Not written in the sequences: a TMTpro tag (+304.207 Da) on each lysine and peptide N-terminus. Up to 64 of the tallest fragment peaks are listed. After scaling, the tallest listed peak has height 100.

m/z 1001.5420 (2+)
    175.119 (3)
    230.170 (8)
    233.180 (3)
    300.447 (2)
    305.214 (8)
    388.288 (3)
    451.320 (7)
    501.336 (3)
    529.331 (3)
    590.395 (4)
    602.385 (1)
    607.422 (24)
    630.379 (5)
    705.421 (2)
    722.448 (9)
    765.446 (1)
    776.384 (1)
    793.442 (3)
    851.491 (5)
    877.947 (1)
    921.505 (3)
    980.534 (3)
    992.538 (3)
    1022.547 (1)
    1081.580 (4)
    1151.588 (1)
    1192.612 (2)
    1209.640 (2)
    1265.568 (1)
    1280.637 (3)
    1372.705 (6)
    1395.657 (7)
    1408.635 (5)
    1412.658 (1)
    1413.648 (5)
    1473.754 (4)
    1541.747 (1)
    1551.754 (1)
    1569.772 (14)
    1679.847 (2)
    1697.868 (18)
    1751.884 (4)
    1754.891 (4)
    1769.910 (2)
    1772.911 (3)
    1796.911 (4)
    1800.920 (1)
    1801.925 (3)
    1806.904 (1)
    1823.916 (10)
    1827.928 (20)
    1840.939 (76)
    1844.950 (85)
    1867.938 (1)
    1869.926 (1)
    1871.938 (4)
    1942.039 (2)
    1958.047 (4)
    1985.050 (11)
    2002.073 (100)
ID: E[-18.0106]LTYQTEEDRK - 0.85
Mods: dehydration on E1
Monoisotopic mass: 2001.0664 Da
Backbone bonds with an ion: 9 of 10
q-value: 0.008
Precursor neutral mass: 2001.069 Da
Order not fixed by the main ion series: E1-L2
Assignments: {"intact tag": 305.214, "y1": 451.320, "a2": 501.336, "b2": 529.331, "y2-17": 590.395, "a3": 602.385, "y2": 607.422, "b3": 630.379, "y3-17": 705.421, "y3": 722.448, "a4": 765.446, "b10^2+": 776.384, "b4": 793.442, "y4": 851.491, "b5": 921.505, "y5": 980.534, "p-18^2+": 992.538, "b6": 1022.547, "y6": 1081.580, "b7": 1151.588, "y7-17": 1192.612, "y7": 1209.640, "b8": 1280.637, "y8": 1372.705, "b9": 1395.657, "y9": 1473.754, "b10": 1551.754, "p": 2002.073}

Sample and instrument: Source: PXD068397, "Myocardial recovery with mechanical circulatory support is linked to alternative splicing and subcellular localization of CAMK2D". organism=Homo sapiens. The protease here was trypsin. Acquired on Q Exactive HF-X. The software merged each recognised isotope cluster into one peak at charge 1.